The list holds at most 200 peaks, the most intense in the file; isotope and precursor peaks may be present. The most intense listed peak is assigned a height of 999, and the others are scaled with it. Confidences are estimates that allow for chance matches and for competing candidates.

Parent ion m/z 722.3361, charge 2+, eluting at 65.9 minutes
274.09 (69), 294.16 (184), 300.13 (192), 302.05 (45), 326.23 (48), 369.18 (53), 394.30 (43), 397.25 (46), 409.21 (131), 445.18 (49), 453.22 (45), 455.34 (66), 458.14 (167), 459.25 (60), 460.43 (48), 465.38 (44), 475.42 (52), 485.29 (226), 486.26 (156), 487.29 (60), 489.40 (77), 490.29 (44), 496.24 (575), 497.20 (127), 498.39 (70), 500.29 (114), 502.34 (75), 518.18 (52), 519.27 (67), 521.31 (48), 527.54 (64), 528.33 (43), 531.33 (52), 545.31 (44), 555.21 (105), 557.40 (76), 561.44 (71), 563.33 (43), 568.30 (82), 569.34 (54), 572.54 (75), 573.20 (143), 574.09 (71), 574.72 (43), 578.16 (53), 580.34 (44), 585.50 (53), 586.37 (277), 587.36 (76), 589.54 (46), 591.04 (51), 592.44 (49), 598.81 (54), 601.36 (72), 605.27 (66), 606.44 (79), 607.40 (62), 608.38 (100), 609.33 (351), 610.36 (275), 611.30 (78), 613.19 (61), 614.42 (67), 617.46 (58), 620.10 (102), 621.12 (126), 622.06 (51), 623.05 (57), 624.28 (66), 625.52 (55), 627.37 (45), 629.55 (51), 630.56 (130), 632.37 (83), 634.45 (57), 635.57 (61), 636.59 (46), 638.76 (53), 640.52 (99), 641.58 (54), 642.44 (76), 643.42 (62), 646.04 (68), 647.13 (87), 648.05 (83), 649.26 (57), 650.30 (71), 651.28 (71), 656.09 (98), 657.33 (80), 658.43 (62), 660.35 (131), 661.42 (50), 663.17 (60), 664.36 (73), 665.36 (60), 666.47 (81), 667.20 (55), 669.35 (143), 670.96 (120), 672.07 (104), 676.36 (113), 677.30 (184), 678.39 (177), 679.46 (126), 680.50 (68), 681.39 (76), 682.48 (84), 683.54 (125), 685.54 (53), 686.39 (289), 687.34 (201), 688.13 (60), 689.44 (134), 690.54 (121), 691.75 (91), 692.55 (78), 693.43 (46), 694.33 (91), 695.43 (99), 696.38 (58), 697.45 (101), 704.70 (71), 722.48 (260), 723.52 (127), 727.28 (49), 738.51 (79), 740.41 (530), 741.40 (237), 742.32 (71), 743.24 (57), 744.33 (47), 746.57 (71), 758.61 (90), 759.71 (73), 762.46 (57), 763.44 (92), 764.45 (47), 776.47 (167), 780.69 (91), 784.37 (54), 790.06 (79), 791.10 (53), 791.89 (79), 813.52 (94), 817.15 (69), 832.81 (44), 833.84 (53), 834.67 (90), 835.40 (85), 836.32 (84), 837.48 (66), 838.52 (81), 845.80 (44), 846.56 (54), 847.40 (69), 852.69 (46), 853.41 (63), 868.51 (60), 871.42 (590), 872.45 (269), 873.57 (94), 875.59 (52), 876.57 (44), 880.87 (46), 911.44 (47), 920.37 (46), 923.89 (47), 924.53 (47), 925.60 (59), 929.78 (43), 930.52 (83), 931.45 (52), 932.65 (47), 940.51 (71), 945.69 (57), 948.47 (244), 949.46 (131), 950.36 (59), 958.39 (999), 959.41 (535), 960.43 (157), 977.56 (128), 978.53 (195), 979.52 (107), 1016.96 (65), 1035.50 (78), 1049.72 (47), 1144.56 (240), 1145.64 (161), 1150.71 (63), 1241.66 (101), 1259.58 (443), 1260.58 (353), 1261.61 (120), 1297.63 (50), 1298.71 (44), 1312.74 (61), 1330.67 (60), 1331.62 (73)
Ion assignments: y2 +FK at 294.16, y3 +D at 409.21, y4 +S at 496.24, y5 +L at 609.33, y6 +M at 740.41, y7 +M at 871.42, y8 +S at 958.39, y9 +W at 1144.56, y10 +D at 1259.58, y11 +A at 1330.67, b3 +LAD at 300.13, b4 +W at 486.26, b5 +S at 573.20, b7 +MM at 835.40, b8 +L at 948.47, b9 +S at 1035.50, b11 +DF at 1297.63, y7-H2O at 853.41, b5-H2O at 555.21, b6-H2O at 686.39, b8-H2O at 930.52, a5 at 545.31, a6 at 676.36, b4 13C at 487.29, y4 13C at 497.20, b5 13C at 574.09, y6 13C at 741.40, y7 13C at 872.45, b8-H2O 13C at 931.45, b8 13C at 949.46, y8 13C at 959.41, y9 13C at 1145.64, y10 13C at 1260.58, b11 13C at 1298.71
Putative peptide: LADWSMMLSDFK
Confidence: 0.99
Other contenders: none
Modified residues: none
Molecular formula: C65H98N14O19S2
Monoisotopic mass: 1442.6574 Da
Explained intensity: 37%
Bond coverage: 11 of 11
Taxon: Saccharomyces cerevisiae
Measured neutral mass: 1442.658 Da
Residues whose order the peaks leave open: none

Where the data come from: organism=Saccharomyces cerevisiae. Sample details: material: cells; treatment: DSSO crosslinking 2.5 mM; extract: GFP-Trap pull-down. The sample was digested using trypsin. Data were collected with CID fragmentation on LTQ Orbitrap Velos. Fragment m/z values are accurate only to about 0.5.